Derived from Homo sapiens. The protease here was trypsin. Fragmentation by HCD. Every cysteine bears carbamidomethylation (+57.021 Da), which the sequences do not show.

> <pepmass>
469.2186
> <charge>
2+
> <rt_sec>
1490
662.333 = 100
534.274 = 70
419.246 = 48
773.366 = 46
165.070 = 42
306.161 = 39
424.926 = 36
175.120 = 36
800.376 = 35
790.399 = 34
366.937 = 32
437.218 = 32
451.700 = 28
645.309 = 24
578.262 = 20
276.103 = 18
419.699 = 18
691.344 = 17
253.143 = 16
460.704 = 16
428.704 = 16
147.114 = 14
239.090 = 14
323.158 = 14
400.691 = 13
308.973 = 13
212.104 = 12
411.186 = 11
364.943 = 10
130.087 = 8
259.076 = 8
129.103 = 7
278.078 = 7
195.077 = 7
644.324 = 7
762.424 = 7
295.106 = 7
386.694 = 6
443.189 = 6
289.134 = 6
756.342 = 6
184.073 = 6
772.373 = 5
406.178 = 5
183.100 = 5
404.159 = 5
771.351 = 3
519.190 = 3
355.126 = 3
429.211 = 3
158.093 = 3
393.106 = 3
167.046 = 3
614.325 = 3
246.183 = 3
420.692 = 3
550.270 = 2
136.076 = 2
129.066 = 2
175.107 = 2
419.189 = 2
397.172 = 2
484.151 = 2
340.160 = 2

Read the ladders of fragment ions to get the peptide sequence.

The precursor appears at m/z 469.2186 with charge 2+; its neutral mass is 936.423 Da.

Take water plus a proton (19.018) as the start and read the y series from the C-terminus:
y1 175.120: +156.102 = R
y2 306.161: +131.041 = M
y3 419.246: +113.085 = L/I
y4 534.274: +115.028 = D
y5 662.333: +128.059 = Q
y6 790.399: +128.066 = Q
MH+ exceeds the last y ion by 147.03, corresponding to M(+15.99)

In the b series, reading runs from the N-terminus and begins at a proton (1.007):
b2 276.103: +275.096 = maybe M(+15.99) + Q; order not shown
b3 404.159: +128.056 = Q
b4 519.190: +115.031 = D
What remains between the final b ion and the whole peptide (MH+, less water)? 400.23 = a gap, not read here

Match = M[Oxidation]QQDLMR, mass (calc.) = 936.416 Da. Note that the steps do not separate L from I.

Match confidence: secure, 99%
Assigned peaks:
- y1-NH3, 158.09
- y1, 175.12
- b2-CH4SO, 212.10
- b2-NH3, 259.08
- b2, 276.10
- y2-NH3, 289.13
- y2, 306.16
- y5-NH3 2+, 323.16
- y6-H2O 2+, 386.69
- b3, 404.16
- y3, 419.25
- precursor-CH4SO 2+, 437.22
- precursor-NH3 2+, 460.70
- b4, 519.19
- y4, 534.27
- y5-H2O, 644.32
- y5-NH3, 645.31
- y5, 662.33
- y6-NH3, 773.37
- y6, 790.40